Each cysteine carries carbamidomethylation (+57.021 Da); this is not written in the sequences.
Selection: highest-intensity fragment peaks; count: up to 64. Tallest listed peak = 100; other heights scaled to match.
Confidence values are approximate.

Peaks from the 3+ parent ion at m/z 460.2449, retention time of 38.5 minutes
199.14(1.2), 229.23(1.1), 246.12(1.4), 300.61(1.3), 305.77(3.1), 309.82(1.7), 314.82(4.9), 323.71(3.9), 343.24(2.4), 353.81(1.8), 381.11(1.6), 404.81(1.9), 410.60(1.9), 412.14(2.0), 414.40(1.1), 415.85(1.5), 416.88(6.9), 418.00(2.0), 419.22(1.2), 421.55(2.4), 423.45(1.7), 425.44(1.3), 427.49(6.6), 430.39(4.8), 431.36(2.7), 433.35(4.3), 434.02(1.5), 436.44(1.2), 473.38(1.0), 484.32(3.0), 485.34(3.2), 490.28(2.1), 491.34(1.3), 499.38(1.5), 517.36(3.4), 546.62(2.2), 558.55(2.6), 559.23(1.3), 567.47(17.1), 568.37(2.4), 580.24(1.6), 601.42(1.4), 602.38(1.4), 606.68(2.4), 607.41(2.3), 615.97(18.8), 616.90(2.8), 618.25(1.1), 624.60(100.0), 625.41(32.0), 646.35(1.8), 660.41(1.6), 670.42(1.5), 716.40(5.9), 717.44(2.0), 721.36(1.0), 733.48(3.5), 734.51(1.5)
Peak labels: 343.24 = b3 | 430.39 = b4 | 490.28 = y4 | 517.36 = b5 | 567.47 = b10 2+ | 624.60 = b11 2+ | 733.48 = y6 | 734.51 = y6 isotope
Ranking:
1) KTISSEDKPFNL | firm
Mods: none
Monoisotopic mass: 1377.7140 Da
Mass error: -0.8 ppm
Explained intensity: 46%
Cleavages seen: 7 of 11
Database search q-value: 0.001
Specificity: one end was not made by the enzyme

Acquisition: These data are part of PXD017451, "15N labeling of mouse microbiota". Recorded for this sample: organism: Mus musculus gut microbiota; material: stool; treatment: 15N-labelled diet; mixture: labelled sample plus unlabelled day 0 reference. The protease here was trypsin. Measured on LTQ Orbitrap Elite (CID). Fragments were measured at unit resolution, so match them within 0.5 m/z.